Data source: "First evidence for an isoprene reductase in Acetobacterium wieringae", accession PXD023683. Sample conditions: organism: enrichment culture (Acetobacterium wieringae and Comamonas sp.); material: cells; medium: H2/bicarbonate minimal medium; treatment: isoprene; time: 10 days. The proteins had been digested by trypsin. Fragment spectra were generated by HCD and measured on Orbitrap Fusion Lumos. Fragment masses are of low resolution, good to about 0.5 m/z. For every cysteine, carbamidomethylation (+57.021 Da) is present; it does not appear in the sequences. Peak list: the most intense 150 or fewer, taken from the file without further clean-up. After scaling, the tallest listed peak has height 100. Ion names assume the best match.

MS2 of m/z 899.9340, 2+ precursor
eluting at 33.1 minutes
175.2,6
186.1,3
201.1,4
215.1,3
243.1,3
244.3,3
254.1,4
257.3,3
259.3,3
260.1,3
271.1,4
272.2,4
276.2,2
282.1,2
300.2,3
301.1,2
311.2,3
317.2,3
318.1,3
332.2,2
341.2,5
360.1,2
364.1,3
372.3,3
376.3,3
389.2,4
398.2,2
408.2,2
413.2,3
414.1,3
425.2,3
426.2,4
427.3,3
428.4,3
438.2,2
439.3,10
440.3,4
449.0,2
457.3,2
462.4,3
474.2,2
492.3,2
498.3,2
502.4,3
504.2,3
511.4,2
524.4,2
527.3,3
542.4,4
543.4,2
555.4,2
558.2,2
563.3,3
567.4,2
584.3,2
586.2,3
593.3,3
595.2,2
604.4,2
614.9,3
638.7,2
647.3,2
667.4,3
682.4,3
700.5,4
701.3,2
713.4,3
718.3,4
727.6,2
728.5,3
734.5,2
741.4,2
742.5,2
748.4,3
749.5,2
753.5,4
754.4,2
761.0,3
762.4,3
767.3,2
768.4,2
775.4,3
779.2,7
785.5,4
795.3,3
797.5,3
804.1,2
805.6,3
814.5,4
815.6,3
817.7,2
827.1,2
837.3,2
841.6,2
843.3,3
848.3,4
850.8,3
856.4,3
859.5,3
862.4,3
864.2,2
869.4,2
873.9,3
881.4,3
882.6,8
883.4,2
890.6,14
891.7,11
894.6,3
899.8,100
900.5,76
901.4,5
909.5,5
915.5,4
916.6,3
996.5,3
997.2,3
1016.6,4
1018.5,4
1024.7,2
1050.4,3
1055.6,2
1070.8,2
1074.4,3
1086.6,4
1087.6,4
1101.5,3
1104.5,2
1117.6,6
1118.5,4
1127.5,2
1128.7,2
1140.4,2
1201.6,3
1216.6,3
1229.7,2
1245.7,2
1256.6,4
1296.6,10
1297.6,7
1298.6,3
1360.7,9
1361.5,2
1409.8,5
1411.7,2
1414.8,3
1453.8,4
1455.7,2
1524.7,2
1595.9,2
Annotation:
m/z 439.3: y(3)
m/z 1360.7: b(11)
m/z 779.2: y(12)^2
m/z 175.2: y(1)
m/z 909.5: y(7)
m/z 1409.8: y(11)
m/z 440.3: y(3) iso1
m/z 215.1: a(2)
m/z 775.4: b(6)
m/z 243.1: b(2)
m/z 372.3: b(3)-18
m/z 667.4: y(5)
m/z 1024.7: y(8)
m/z 1245.7: b(10)
m/z 1361.5: b(11) iso1
m/z 276.2: y(2)
Best candidate: IEFNRDDIELDYTR
Probability correct: 0.99
Also possible: none
Modified residues: none | Chemical formula: C78H119N21O28 | Backbone bonds with an ion: 9 of 13 | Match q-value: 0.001 | Measured neutral mass: 1797.853 Da | Stretches of unproven order: I1-E2, N4-D6, I8-E9